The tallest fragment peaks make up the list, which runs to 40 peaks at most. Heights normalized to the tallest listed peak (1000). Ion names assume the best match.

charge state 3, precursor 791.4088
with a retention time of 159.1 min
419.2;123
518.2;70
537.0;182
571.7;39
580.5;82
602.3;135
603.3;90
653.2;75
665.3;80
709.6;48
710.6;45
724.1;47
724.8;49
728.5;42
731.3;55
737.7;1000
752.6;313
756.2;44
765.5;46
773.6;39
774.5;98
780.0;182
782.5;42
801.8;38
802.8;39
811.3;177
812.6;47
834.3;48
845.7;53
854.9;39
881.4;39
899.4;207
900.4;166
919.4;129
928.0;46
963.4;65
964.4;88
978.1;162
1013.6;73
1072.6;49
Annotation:
419.2 y3
518.2 y4
665.3 y5
899.4 y7
1072.6 b9
537.0 b9++
580.5 b10++
737.7 b13++
928.0 b16++
881.4 y7-H2O
728.5 b13-H2O++
811.3 b14++ or b7
Candidate sequences: {"[TMT6plex]-PLGGVASNFSSNLFSFVDER": "99%"}
PTMs: a TMT 6/10/11-plex tag on the N-terminus
Elemental formula: C104[13C]4H163N26[15N]O33
Explained intensity: 48%
Organism: Paratrimastix pyriformis
Stretches of unproven order: P1-F9, S11-L13, F14-S15, D18-R20

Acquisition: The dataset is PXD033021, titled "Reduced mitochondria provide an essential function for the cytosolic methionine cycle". Taxon: Paratrimastix pyriformis. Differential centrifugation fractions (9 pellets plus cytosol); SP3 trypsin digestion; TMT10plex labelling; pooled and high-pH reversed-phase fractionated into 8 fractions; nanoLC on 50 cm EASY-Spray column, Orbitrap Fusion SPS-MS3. The sample: material: cells; tmt channels: differential centrifugation subcellular fractions (LOPIT). Proteolysis: trypsin. The measurements used Orbitrap Fusion as the mass spectrometer and CID for fragmentation. Expect fragment mass errors of up to 0.5 m/z.